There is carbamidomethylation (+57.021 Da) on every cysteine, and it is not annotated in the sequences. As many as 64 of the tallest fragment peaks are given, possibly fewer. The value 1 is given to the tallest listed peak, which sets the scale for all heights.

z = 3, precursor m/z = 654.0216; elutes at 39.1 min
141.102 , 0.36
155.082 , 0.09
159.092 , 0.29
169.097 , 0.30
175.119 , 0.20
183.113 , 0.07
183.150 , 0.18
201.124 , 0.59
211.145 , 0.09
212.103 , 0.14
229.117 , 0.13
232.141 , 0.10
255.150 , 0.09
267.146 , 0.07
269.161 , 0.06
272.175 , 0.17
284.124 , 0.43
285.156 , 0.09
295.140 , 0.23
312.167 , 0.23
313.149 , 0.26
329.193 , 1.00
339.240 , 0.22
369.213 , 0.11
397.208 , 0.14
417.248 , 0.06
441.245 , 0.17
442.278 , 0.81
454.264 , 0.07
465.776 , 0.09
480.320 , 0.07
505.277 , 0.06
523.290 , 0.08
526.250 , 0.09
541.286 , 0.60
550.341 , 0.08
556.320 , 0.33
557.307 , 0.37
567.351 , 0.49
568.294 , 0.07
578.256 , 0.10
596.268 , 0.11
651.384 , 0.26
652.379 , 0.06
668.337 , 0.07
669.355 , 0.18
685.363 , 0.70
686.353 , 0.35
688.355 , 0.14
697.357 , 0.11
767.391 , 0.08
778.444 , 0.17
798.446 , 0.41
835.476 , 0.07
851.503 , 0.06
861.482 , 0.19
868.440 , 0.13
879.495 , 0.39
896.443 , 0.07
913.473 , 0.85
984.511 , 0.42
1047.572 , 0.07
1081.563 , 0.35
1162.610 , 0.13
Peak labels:
internal-PA-CO: 141.102
internal-PG: 155.082
internal-PA: 169.097
y1: 175.119
internal-PI-CO: 183.150
a2: 201.124
internal-PI: 211.145
internal-PGG: 212.103
b2: 229.117
y2: 232.141
internal-PAD: 284.124
y3-NH3: 312.167
internal-PGGT: 313.149
y3: 329.193
internal-IKP: 339.240
internal-PADL: 397.208
y4: 442.278
b4: 454.264
internal-PIPGGT: 523.290
internal-PADLE: 526.250
y10²⁺: 541.286
y5: 556.320
b5: 567.351
y6-NH3: 668.337
y6: 685.363
y14-H2O²⁺: 688.355
y14²⁺: 697.357
b8: 778.444
y7: 798.446
a9: 851.503
b9-H2O: 861.482
b9: 879.495
y8-NH3: 896.443
y8: 913.473
y9: 984.511
y10: 1081.563
b12: 1162.610
ID: DIKPIPGGTPADLENLPGR
How sure: 99%
PTMs: none; Elemental formula: C86H142N24O28; Calculated monoisotopic mass: 1959.0425 Da; Mass error: +0.2 ppm; Explained intensity: 75%; Observed mass: 1959.043 Da

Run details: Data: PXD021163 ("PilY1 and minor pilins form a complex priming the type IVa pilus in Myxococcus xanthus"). Source species: Myxococcus xanthus DK 1622. The sample: strain: DK1622 derivative. Protease for the digest: trypsin. The mass spectrometer used for acquisition was Q Exactive.